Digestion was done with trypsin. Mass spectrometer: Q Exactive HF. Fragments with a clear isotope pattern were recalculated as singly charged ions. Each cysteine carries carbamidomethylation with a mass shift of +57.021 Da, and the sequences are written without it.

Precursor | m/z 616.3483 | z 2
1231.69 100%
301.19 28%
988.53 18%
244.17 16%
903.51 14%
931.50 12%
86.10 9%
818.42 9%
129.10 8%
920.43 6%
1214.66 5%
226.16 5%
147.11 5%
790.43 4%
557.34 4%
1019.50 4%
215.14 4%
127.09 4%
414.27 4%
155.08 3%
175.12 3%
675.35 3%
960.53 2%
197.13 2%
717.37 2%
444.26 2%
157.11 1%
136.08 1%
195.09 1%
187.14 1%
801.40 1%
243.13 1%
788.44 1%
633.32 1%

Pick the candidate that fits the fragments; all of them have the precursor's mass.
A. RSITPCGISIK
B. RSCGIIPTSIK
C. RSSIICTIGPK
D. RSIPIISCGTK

Answer: C

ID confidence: strong
Fragment assignments: 147.11 [y1], 244.17 [y2], 301.19 [y3], 414.27 [y4], 675.35 [y6], 788.44 [y7], 444.26 [b4], 557.34 [b5], 717.37 [b6], 818.42 [b7], 931.50 [b8], 988.53 [b9], 129.10 [y1-H2O], 226.16 [y2-H2O], 801.40 [b7-NH3], 790.43 [a7], 903.51 [a8], 960.53 [a9], 1231.69 [parent], 86.10 [imm. L/I]